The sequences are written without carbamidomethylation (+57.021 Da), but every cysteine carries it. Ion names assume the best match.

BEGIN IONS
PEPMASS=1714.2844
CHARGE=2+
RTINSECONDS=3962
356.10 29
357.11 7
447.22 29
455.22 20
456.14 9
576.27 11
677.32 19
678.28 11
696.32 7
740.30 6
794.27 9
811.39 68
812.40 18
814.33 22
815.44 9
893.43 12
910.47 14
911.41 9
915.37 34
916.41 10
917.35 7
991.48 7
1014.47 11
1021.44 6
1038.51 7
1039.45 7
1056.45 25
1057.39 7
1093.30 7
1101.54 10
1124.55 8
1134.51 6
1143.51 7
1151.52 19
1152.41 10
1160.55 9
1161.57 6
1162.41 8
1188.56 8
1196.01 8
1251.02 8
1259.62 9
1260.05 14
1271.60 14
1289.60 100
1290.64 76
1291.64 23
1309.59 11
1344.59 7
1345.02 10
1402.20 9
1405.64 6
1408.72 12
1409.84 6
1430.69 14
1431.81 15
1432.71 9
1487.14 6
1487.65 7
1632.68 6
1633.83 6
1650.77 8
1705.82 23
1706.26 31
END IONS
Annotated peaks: 447.22: y3 +HYK, 576.27: y4 +E, 677.32: y5 +T, 814.33: y6 +H, 915.37: y7 +T, 1014.47: y8 +V, 1101.54: y9 +S, 1188.56: y10 +S, 1289.60: y11 +T, 1632.68: y14 +PMD, 1196.01: y20^2, 1260.05: y21^2 +Q, 1309.59: y22^2 +V, 1344.59: y23^2 +A, 1487.65: y26^2 +NGN, 356.10: b3 +(ac)-ANQ, 455.22: b4 +V, 740.30: b7 +NGN, 811.39: b8 +A, 910.47: b9 +V, 1038.51: b10 +Q, 1151.52: b11 +L, 1408.72: b13 +KE, 1271.60: y11-18, 794.27: b8-17, 893.43: b9-17, 1021.44: b10-17, 1134.51: b11-17, 1706.26: precursor-17^2, 357.11: b3 iso1, 812.40: b8 iso1, 815.44: y6 iso1, 911.41: b9 iso1, 916.41: y7 iso1, 1152.41: b11 iso1, 1290.64: y11 iso1, 1409.84: b13 iso1, 1633.83: y14 iso1
Sequence: (ac)-ANQVNGNAVQLKEEEEPMDTSSVTHTEHYK (confidence 99%)
Modified residues: acetylation on the N-terminus | Theoretical neutral mass: 3426.5634 Da | Mass error: -2.7 ppm | Explained intensity: 73% | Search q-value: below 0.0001 | Protein: Heterogeneous nuclear ribonucleoprotein R (HNRNPR, O43390) | Residues: 2-31 | Species: Homo sapiens | Stretches of unproven order: A1-Q3, N5-N7, K12-E13, P17-D19, H28-K30

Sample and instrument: Origin (species): Homo sapiens. Protein cleavage by trypsin. Peptides were fragmented with HCD and the spectra were recorded on Orbitrap Fusion Lumos. Fragment masses are of low resolution, good to about 0.5 m/z.